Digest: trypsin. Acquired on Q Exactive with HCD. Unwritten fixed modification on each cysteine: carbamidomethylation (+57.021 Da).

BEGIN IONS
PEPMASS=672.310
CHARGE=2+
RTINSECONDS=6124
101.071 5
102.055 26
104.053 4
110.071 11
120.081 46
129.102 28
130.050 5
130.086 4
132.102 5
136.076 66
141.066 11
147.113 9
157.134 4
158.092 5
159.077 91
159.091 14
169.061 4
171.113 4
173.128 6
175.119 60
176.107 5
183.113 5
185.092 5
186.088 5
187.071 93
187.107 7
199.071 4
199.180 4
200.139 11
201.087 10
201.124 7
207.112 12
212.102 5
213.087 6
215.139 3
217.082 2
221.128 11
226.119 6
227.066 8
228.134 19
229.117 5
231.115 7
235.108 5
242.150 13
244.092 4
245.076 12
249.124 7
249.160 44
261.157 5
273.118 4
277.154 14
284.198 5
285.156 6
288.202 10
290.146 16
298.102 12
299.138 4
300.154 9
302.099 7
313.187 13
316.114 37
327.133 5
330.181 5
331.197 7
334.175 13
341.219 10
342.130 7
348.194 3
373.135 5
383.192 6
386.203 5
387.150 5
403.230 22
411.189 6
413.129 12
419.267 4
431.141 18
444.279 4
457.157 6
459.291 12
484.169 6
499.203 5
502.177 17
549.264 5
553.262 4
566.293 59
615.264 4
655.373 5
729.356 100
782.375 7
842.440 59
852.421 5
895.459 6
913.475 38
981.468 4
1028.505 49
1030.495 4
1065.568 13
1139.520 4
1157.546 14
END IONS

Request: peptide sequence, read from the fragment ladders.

The precursor is at m/z 672.310, its charge is 2+, and its neutral mass is 1342.605 Da.

Beginning at water plus a proton (19.018), read the y ions from the C-terminus:
y1 175.119: +156.101 = R
y2 290.146: +115.027 = D
y3 403.230: +113.084 = L/I
y4 566.293: +163.063 = Y
y5 729.356: +163.063 = Y
y6 842.440: +113.084 = L/I
y7 913.475: +71.035 = A
y8 1028.505: +115.030 = D
y9 1157.546: +129.041 = E
Difference between MH+ and the last y ion: 186.07 = a gap that could be W, or A + D, or E + G

From the N-terminus, the b series, with one proton (1.007) as its origin:
b? 187.071: +186.064 = a gap that could be W, or A + D, or E + G
b? 316.114: +129.043 = E
b? 431.141: +115.027 = D
b? 502.177: +71.036 = A
b? 615.264: +113.087 = L/I

Sequence with mass gaps: [186.064 Da]EDALYYLDR. Leu and Ile weigh the same, so both are written L.

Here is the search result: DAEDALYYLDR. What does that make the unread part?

186.064: DA, 186.064 by calculation
Its calculated mass is 1342.604 Da, and the precursor gives 1342.605.

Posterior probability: 99%
Ions assigned: {"Imm-E": 102.055, "Imm-Y": 136.076, "y1-NH3": 158.092, "a2": 159.077, "b2-H2O": 169.061, "y1": 175.119, "b2": 187.071, "int. AE": 201.087, "int. LD-CO": 201.124, "int. ED-CO": 217.082, "int. ED-H2O": 227.066, "int. LD": 229.117, "int. ED": 245.076, "int. LY-CO": 249.160, "y2-NH3": 273.118, "int. LY": 277.154, "y2": 290.146, "b3-H2O": 298.102, "int. YY-CO": 299.138, "int. DAL": 300.154, "b3": 316.114, "int. YY": 327.133, "int. ALY": 348.194, "y3-NH3": 386.203, "int. AEDA": 387.150, "y3": 403.230, "b4-H2O": 413.129, "b4": 431.141, "b5-H2O": 484.169, "b5": 502.177, "y4-NH3": 549.264, "y4": 566.293, "b6": 615.264, "y5": 729.356, "y6": 842.440, "y7-H2O": 895.459, "y7": 913.475, "y8": 1028.505, "y9": 1157.546}